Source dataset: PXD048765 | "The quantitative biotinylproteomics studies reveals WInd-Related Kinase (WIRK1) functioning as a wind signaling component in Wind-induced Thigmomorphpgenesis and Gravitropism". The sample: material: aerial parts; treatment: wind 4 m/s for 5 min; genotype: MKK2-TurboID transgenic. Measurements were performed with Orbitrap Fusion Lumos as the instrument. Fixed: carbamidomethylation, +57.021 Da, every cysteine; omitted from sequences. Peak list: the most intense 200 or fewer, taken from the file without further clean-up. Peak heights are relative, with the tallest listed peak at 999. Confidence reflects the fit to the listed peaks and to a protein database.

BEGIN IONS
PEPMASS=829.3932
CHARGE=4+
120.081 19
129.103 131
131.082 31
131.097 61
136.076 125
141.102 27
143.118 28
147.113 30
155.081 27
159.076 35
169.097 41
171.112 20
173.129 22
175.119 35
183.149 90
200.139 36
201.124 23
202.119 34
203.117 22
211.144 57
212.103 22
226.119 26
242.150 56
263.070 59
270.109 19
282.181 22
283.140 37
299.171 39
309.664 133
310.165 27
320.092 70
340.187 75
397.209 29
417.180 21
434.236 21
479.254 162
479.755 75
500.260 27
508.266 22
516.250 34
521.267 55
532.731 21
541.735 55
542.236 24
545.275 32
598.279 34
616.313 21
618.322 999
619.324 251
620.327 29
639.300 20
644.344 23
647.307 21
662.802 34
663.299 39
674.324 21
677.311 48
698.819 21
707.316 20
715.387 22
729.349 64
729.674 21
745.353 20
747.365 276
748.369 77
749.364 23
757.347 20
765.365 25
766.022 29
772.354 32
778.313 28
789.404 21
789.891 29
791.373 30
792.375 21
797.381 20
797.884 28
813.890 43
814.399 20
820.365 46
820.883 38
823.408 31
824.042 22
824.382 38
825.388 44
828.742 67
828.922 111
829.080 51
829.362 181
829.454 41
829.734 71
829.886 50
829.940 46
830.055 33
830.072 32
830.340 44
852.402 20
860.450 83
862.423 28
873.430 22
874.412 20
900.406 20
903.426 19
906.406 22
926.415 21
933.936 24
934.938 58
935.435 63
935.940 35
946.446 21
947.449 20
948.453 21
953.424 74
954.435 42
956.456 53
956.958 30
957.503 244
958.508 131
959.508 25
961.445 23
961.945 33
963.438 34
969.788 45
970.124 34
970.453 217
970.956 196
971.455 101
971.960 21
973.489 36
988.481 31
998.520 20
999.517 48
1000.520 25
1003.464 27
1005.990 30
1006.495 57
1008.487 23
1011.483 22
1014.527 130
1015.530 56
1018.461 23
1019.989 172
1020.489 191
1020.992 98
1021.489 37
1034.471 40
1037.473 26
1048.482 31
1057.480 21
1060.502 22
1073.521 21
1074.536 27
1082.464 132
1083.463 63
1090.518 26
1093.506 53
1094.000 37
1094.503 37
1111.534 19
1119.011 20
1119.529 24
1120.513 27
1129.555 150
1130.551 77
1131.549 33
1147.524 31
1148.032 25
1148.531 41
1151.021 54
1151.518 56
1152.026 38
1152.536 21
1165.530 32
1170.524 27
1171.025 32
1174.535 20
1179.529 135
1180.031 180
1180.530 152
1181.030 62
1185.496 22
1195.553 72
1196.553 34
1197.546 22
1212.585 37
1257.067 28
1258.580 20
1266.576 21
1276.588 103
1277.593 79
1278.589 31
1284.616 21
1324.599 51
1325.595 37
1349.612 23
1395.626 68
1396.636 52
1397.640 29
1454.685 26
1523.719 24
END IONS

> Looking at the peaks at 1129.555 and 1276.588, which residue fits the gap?
A residue mass of 147.035, that of methionine (M) with oxidation, matches the observed gap of 147.033.

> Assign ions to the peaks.
175.119 (y1); 434.236 (y4); 521.267 (y5); 618.322 (y6); 309.664 (y6++); 747.365 (y7); 860.450 (y8); 957.503 (y9); 479.254 (y9++); 1014.527 (y10); 1129.555 (y11); 1276.588 (y12); 1060.502 (y20++); 159.076 (b2); 677.311 (b7); 824.382 (b8); 953.424 (b9); 1082.464 (b10); 541.735 (b10++); 1195.553 (b11); 598.279 (b11++); 1324.599 (b12); 662.802 (b12++); 1395.626 (b13); 1523.719 (b14); 934.938 (b17++); 970.453 (b18++); 647.307 (b18+++); 1019.989 (b19++); 1093.506 (b20++); 1151.021 (b21++); 1179.529 (b22++); 1111.534 (y11-H2O); 1212.585 (y12-CH4SO); 1258.580 (y12-H2O); 532.731 (b10-H2O++); 926.415 (b17-NH3++); 961.445 (b18-H2O++); 961.945 (b18-NH3++); 1011.483 (b19-NH3++); 1170.524 (b22-H2O++); 131.082 (a2); 143.118 (AV-CO internal); 155.081 (GP internal); 171.112 (AV internal); 183.149 (PL-CO internal); 200.139 (AK internal); 211.144 (PL internal); 263.070 (M[Oxidation]D internal); 270.109 (DGP internal); 320.092 (M[Oxidation]DG internal); 340.187 (PLE internal); 397.209 (GPLE internal); 417.180 (PTM[Oxidation]A internal); 516.250 (PTM[Oxidation]AV internal); 120.081 (immonium F); 310.165 (y6++ isotope); 479.755 (y9++ isotope); 542.236 (b10++ isotope); 619.324 (y6 isotope); 620.327 (y6 2nd isotope); 663.299 (b12++ isotope); 748.369 (y7 isotope); 749.364 (y7 2nd isotope); 935.435 (b17++ isotope); 935.940 (b17++ 2nd isotope); 954.435 (b9 isotope); 958.508 (y9 isotope); 959.508 (y9 2nd isotope); 970.956 (b18++ isotope); 971.455 (b18++ 2nd isotope); 971.960 (b18++ 3rd isotope); 1015.530 (y10 isotope); 1020.489 (b19++ isotope); 1020.992 (b19++ 2nd isotope); 1021.489 (b19++ 3rd isotope); 1083.463 (b10 isotope); 1094.000 (b20++ isotope); 1094.503 (b20++ 2nd isotope); 1130.551 (y11 isotope); 1131.549 (y11 2nd isotope); 1151.518 (b21++ isotope); 1152.026 (b21++ 2nd isotope); 1152.536 (b21++ 3rd isotope); 1171.025 (b22-H2O++ isotope); 1180.031 (b22++ isotope); 1180.530 (b22++ 2nd isotope); 1181.030 (b22++ 3rd isotope); 1196.553 (b11 isotope); 1197.546 (b11 2nd isotope); 1277.593 (y12 isotope); 1278.589 (y12 2nd isotope); 1325.595 (b12 isotope); 1396.636 (b13 isotope); 1397.640 (b13 2nd isotope)

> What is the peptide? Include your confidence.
{"ASSSKSEFEELEAKPTM[Oxidation]AVM[Oxidation]DGPLEPSSTAR": "99%"}